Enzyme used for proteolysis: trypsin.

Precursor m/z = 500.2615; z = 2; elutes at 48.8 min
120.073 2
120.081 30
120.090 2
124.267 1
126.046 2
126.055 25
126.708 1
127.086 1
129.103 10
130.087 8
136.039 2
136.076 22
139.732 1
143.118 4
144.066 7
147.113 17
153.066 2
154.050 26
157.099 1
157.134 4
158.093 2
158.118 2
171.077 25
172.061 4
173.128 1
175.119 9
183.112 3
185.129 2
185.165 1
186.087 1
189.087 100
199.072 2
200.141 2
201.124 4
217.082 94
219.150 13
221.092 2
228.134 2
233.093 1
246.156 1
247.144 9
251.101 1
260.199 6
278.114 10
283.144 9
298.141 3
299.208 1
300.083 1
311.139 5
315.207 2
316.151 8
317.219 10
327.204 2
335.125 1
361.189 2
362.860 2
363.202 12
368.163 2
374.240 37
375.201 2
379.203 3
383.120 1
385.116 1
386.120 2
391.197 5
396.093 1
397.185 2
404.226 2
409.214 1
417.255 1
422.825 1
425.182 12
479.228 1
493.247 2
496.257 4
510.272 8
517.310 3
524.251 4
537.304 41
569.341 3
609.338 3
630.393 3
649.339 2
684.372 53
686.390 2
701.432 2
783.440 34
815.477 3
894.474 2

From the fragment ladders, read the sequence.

Converting the precursor at m/z 500.2615 (2+) to neutral mass gives 998.508 Da.

y series, reading in from the C-terminus, initial value water plus a proton (19.018):
y1 147.113: +128.095 = K
y2 260.199: +113.086 = L/I
y3 317.219: +57.020 = G
y4 374.240: +57.021 = G
y5 537.304: +163.064 = Y
y6 684.372: +147.068 = F
y7 783.440: +99.068 = V
Delta mass, final y ion to intact peptide (MH+): 216.08 = a gap (could be C + L/I, or D + T, or E + S, in either order)

The b series goes from the N-terminus, and its starting value is a proton (1.007):
b2 217.082: +216.075 = a gap (could be C + L/I, or D + T, or E + S, in either order)
b3 316.151: +99.069 = V

Combined: <gap 216.075>VFYGGLK. These steps give only the mass of each gap. Any L could be I.

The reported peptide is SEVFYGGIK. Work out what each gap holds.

Gap 216.075 -> SE (216.075)
Whole peptide: calculated 998.507 Da, measured 998.508.

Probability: 99%
Assignments:
147.113	y1
260.199	y2
317.219	y3
374.240	y4
537.304	y5
684.372	y6
783.440	y7
217.082	b2
316.151	b3
129.103	y1-H2O
130.087	y1-NH3
299.208	y3-H2O
894.474	y8-H2O
199.072	b2-H2O
298.141	b3-H2O
189.087	a2
219.150	int VF-CO
221.092	int YG
228.134	int GGI
247.144	int VF
278.114	int YGG
283.144	int FY-CO
311.139	int FY
368.163	int FYG
391.197	int YGGI
425.182	int FYGG
120.081	Imm-F
136.076	Imm-Y